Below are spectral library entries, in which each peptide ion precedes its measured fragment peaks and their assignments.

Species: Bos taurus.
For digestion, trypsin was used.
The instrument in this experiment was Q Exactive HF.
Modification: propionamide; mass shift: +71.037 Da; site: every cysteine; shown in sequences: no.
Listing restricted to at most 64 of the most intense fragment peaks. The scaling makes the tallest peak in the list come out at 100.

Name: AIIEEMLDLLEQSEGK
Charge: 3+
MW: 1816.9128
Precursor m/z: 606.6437
    [677.306, 100] = y6
    [157.134, 70] = a2
    [790.393, 56] = y7
    [185.128, 43] = b2
    [548.265, 37] = y5
    [204.135, 34] = y2
    [420.209, 33] = y4
    [1018.500, 30] = y9
    [243.135, 26] = int IE
    [556.296, 26] = b5
    [687.335, 23] = b6
    [903.478, 22] = y8
    [915.444, 22] = b8
    [129.102, 20] = y1-18
    [229.119, 18] = int LD
    [659.304, 17] = y6-18
    [215.140, 17] = int IE-28
    [372.177, 17] = int IEE
    [212.959, 17]
    [731.329, 17]
    [530.257, 17] = y5-18
    [303.564, 16]
    [236.161, 14]
    [201.123, 13] = int LD-28
    [560.501, 11]
    [147.114, 11] = y1
    [316.169, 11]
    [818.434, 11]
    [315.165, 10] = y3-18
    [166.100, 10]
    [282.810, 10]
    [171.149, 10]
    [186.045, 9]
    [199.179, 9]
    [313.289, 9]
    [188.577, 9]
    [174.274, 9]
$$$$
Confidence in the match: 0.99

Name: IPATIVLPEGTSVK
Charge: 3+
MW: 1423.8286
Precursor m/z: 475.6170
    [691.376, 100]
    [233.165, 95]
    [120.081, 49]
    [717.377, 45] = y7
    [359.192, 42] = y7^2+
    [261.160, 26]
    [544.309, 23]
    [482.297, 22] = int PATIV
    [595.380, 20] = b6
    [275.208, 16]
    [143.118, 14]
    [383.229, 14] = b4
    [147.113, 14] = y1
    [129.103, 14] = y1-18
    [491.282, 12] = y5
    [496.313, 11] = b5
    [659.348, 11]
    [620.326, 10] = y6
    [487.288, 9]
    [365.218, 8] = b4-18
    [673.366, 8]
    [270.145, 7] = int PAT
    [417.176, 7]
    [346.191, 7]
    [341.181, 7]
    [577.373, 7] = b6-18
    [252.133, 7] = int PAT-18
    [545.270, 7]
    [332.192, 6]
    [171.113, 6]
    [804.461, 6]
    [227.102, 6]
    [758.415, 6]
    [464.286, 5]
    [130.086, 5] = y1-17
    [567.383, 5] = a6
    [478.302, 5] = b5-18
    [699.365, 4] = y7-18
    [642.320, 4]
    [468.318, 4] = a5
    [398.204, 4]
    [355.234, 4] = a4
    [553.261, 4]
    [212.957, 4]
    [199.108, 3]
    [555.317, 3]
    [691.238, 3]
    [185.165, 3]
    [213.087, 3]
    [300.156, 3]
    [431.259, 3]
    [233.191, 3]
    [563.283, 3]
    [339.206, 3]
    [270.110, 3]
    [454.192, 3]
    [402.734, 2]
    [871.497, 2]
    [169.097, 2]
    [211.144, 2] = b2
    [314.207, 2] = int TIV
    [257.196, 2]
    [602.312, 2] = y6-18
    [571.272, 2] = int PEGTSV
$$$$
Confidence in the match: 0.99

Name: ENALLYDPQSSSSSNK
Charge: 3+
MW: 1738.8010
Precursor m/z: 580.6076
    [696.315, 100] = y7
    [461.217, 78] = y9^2+
    [226.119, 57] = int PQ
    [297.119, 40] = b3-18
    [315.129, 39] = b3
    [136.076, 36] = imm Y
    [410.204, 36] = b4-18
    [921.425, 35] = y9
    [609.284, 34] = y6
    [452.704, 31] = y9-17^2+
    [382.209, 27]
    [522.252, 25] = y5
    [452.212, 24] = y9-18^2+
    [428.215, 24] = b4
    [129.102, 23] = y1-18
    [185.128, 21] = int AL
    [226.082, 18] = b2-18
    [279.098, 16] = int YD
    [541.297, 16] = b5
    [244.093, 16] = b2
    [807.348, 15] = y8-17
    [249.160, 15] = int LY-28
    [824.375, 14] = y8
    [392.182, 14] = int LYD
    [523.288, 14] = b5-18
    [435.220, 13] = y4
    [256.165, 12]
    [157.133, 12] = int AL-28
    [313.150, 11] = int PQS
    [261.154, 11] = y2
    [147.113, 11] = y1
    [269.125, 11]
    [903.413, 10] = y9-18
    [524.274, 10] = b5-17
    [383.193, 10]
    [199.180, 9] = int LL-28
    [791.406, 9]
    [348.189, 9] = y3
    [365.184, 9]
    [663.351, 8]
    [819.381, 8] = b7
    [411.192, 8] = b4-17
    [227.176, 8] = int LL
    [198.124, 8] = int PQ-28
    [513.302, 7] = a5
    [341.146, 7] = int DPQ
    [299.172, 7] = int NAL
    [886.393, 7]
    [1036.457, 7] = y10
    [678.306, 6] = y7-18
    [400.219, 6] = a4
    [277.155, 6] = int LY
    [185.092, 6] = int DP-28
    [975.527, 6]
    [230.114, 6]
    [393.179, 6]
    [443.701, 6]
    [157.061, 6] = int SS-18
    [704.357, 5] = b6
    [591.272, 5] = y6-18
    [212.964, 5]
    [175.071, 5] = int SS
    [298.214, 5] = int ALL
    [213.087, 5] = int DP
$$$$
Confidence in the match: 0.99